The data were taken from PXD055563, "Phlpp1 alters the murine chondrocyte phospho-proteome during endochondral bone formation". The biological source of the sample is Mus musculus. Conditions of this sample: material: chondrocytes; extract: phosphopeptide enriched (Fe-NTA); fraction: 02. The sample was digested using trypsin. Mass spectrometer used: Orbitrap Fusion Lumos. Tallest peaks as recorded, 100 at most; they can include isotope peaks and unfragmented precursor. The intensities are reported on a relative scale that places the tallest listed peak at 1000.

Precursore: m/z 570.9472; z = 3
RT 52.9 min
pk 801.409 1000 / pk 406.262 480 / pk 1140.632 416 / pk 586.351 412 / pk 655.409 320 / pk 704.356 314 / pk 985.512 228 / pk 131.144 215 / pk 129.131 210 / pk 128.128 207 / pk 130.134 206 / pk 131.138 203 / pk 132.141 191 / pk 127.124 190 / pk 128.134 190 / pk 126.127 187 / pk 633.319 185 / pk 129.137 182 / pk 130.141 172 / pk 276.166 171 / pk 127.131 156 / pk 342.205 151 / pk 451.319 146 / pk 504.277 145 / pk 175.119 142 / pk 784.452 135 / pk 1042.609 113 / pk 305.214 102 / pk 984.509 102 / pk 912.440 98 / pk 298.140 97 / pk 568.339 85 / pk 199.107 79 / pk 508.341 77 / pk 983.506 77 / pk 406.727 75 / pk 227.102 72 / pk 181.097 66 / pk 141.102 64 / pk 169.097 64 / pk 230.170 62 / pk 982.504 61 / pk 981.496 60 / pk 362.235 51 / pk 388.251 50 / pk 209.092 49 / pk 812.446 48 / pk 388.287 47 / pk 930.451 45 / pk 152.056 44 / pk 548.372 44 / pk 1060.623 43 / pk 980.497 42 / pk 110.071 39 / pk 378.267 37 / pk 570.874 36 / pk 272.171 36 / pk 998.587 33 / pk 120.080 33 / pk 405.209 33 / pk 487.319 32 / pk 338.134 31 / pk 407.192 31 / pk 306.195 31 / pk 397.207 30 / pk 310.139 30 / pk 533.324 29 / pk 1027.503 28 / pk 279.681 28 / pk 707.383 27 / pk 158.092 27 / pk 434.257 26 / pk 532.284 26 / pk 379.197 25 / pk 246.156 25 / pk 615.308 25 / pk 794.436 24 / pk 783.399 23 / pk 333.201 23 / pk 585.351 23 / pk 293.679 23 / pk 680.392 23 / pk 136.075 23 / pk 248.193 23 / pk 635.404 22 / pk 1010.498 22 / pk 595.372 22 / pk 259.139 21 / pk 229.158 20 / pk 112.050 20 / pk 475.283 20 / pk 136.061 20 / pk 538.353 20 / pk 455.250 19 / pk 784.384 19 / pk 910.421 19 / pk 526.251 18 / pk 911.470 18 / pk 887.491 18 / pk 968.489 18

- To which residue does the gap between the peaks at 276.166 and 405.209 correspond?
  With a residue mass of 129.043, glutamate (E) matches the gap of 129.043.

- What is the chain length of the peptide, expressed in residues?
  Residues: 12.

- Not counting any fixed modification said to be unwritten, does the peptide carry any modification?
  Yes. Modification entry: a TMTpro tag on the N-terminus and phosphorylation on T3.

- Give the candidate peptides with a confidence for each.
  (tmtpro)-TPT(ph)PEPAEVETR - 98%

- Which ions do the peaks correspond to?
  [(801.409, "y7"), (406.262, "b1"), (586.351, "b3-98"), (704.356, "y6"), (131.144, "reporter ion"), (129.131, "reporter ion"), (128.128, "reporter ion"), (130.134, "reporter ion"), (131.138, "reporter ion"), (132.141, "reporter ion"), (127.124, "reporter ion"), (128.134, "reporter ion"), (126.127, "reporter ion"), (633.319, "y5"), (129.137, "reporter ion"), (130.141, "reporter ion"), (276.166, "y2"), (127.131, "reporter ion"), (504.277, "y4"), (175.119, "y1"), (305.214, "whole tag"), (912.440, "y8-18"), (298.140, "internal EPA"), (199.107, "internal PE-28"), (227.102, "internal PE"), (141.102, "internal PA-28"), (169.097, "internal PA"), (209.092, "internal PE-18"), (812.446, "b5-98"), (930.451, "y8"), (378.267, "a1"), (405.209, "y3"), (397.207, "internal PAEV"), (1027.503, "y9"), (158.092, "y1-17"), (615.308, "y5-18"), (783.399, "y7-18"), (259.139, "y2-17"), (784.384, "y7-17"), (910.421, "b5"), (526.251, "internal PAEVE")]

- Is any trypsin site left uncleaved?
  The peptide contains none.